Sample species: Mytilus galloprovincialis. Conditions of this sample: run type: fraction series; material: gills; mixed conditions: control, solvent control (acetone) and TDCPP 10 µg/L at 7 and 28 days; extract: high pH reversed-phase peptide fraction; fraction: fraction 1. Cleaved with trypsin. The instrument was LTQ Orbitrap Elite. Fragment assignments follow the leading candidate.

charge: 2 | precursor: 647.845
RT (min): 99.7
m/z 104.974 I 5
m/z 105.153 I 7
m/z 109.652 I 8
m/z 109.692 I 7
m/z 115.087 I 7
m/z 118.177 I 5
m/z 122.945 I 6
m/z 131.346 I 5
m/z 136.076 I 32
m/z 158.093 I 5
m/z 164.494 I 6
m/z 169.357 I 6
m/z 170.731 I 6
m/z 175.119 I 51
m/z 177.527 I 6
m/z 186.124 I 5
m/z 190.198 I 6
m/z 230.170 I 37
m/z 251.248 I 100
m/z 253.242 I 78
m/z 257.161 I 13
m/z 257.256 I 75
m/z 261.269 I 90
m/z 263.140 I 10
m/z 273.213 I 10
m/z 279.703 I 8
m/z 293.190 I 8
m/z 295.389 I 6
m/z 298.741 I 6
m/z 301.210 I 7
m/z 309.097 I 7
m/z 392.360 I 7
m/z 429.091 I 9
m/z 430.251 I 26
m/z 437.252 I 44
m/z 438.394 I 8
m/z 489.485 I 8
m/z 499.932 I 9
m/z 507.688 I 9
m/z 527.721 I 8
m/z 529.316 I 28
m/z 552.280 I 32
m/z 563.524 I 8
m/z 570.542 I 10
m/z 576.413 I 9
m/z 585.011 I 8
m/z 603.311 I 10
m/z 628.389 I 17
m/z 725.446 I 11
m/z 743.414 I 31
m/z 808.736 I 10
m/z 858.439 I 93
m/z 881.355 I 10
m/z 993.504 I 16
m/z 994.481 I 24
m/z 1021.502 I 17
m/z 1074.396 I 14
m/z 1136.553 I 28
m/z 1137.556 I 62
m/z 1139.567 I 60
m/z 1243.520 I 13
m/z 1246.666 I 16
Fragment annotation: imm Y (136.076); y1-NH3 (158.093); y1 (175.119); tag ion (230.170); y2-NH3 (257.161); a1 (273.213); b1 (301.210); b2 (430.251); y3 (437.252); b3 (529.316); y4 (552.280); b4 (628.389); b5 (743.414); b6 (858.439); y8 (994.481); b7 (1021.502)
Candidate: [+229.1629]-AEVVDDYVR, 99%
Explained intensity: 36% | Cleavages seen: 8 of 8 | Protein: Sperm-associated antigen 16 protein (MGAL_10B035257, A0A8B6CBF6) | Organism: Mytilus galloprovincialis | Order not fixed by the main ion series: none